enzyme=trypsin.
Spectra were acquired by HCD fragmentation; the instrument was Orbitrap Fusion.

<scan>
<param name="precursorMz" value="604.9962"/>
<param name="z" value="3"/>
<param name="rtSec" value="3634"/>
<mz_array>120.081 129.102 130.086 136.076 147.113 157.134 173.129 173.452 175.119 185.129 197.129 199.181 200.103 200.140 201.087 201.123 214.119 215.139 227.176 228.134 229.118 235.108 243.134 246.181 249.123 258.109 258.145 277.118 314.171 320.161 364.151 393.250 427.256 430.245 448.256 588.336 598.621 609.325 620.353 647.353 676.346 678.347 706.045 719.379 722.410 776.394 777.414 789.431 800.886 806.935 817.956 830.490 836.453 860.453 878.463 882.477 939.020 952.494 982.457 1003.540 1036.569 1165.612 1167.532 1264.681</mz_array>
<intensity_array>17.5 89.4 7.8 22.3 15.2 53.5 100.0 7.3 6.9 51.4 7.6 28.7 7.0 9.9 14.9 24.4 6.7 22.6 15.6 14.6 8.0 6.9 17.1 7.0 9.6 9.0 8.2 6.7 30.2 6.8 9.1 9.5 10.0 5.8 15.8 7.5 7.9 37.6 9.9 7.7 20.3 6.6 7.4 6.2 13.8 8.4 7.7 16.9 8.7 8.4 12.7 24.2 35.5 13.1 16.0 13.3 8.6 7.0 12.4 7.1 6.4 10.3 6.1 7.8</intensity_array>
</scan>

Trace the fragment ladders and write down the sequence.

A precursor at m/z 604.9962 with charge 3+ means a neutral mass of 1811.967 Da.

y series (read from the C-terminus; start 19.018, water plus a proton):
y1 147.113: +128.095 = K
y2 246.181: +99.068 = V
y3 393.250: +147.069 = F
y5 609.325: +216.075 = a gap, perhaps D + T, or E + S
y6 722.410: +113.085 = L/I
y7 836.453: +114.043 = N
y9 1036.569: +200.116 = a gap, perhaps L/I + S, or T + V
y10 1165.612: +129.043 = E
y11 1264.681: +99.069 = V
MH+ minus the last y ion: 548.29 = an open gap

Series: b; read from: N-terminus; start: a proton (1.007):
b2 201.123: +200.116 = a gap, perhaps L/I + S, or T + V
b3 258.145: +57.022 = G
b ion 777.414: +519.269 = an open gap
b ion 878.463: +101.049 = T

From b 258.145, y 1264.681 and the neutral mass: 291.16 = a gap, perhaps K + Y
From b 878.463, y 836.453 and the neutral mass: 99.07 = V

Partial sequence: <200.116>G<291.16>VETVNL<216.075>FVK. L = Leu or Ile.

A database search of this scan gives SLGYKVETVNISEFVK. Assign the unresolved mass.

Gap 200.116 -> SL (200.116)
Gap 291.16 -> YK (291.158)
Gap 216.075 -> SE (216.075)
Its calculated mass is 1811.967 Da, and the precursor gives 1811.967.

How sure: 99%
Identified fragments: 147.113 = y1, 246.181 = y2, 393.250 = y3, 197.129 = y3++, 609.325 = y5, 722.410 = y6, 836.453 = y7, 1036.569 = y9, 1165.612 = y10, 1264.681 = y11, 806.935 = y14++, 201.123 = b2, 258.145 = b3, 777.414 = b7, 878.463 = b8, 129.102 = y1-H2O, 130.086 = y1-NH3, 860.453 = b8-H2O, 173.129 = a2, 364.151 = internal-SEF, 448.256 = internal-GYKV, 120.081 = Imm-F, 136.076 = Imm-Y